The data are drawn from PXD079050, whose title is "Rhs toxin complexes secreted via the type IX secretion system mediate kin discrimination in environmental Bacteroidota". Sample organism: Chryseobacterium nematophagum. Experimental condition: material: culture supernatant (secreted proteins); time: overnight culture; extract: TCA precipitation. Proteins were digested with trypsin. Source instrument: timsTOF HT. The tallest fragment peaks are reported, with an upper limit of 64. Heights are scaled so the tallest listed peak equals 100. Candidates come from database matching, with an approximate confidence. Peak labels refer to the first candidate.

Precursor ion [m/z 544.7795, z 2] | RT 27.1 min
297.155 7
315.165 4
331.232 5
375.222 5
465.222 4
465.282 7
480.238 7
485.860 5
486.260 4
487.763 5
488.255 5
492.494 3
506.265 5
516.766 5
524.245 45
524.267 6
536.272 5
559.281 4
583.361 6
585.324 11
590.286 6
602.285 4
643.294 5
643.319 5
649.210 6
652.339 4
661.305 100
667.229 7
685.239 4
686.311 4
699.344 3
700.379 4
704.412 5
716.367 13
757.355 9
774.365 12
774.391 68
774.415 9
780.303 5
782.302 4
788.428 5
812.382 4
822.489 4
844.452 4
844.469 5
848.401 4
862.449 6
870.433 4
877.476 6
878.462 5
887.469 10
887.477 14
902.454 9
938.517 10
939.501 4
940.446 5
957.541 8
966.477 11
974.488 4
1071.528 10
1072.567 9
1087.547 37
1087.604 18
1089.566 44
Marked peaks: 297.155 = b3-H2O, 315.165 = b3, 487.763 = y8++, 524.245 = y4, 536.272 = prec-NH3++, 643.294 = y5-H2O, 652.339 = b6, 661.305 = y5, 757.355 = y6-NH3, 774.391 = y6, 870.433 = y7-NH3, 887.477 = y7, 974.488 = y8
Best candidate: NSIIHSFN[Deamidated]R
Confidence in the match: fairly high
Elemental formula: C47H73N15O15; Calculated monoisotopic mass: 1087.5411 Da; Bond coverage: 6 of 8; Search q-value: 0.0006; Order taken from the database: F7-R9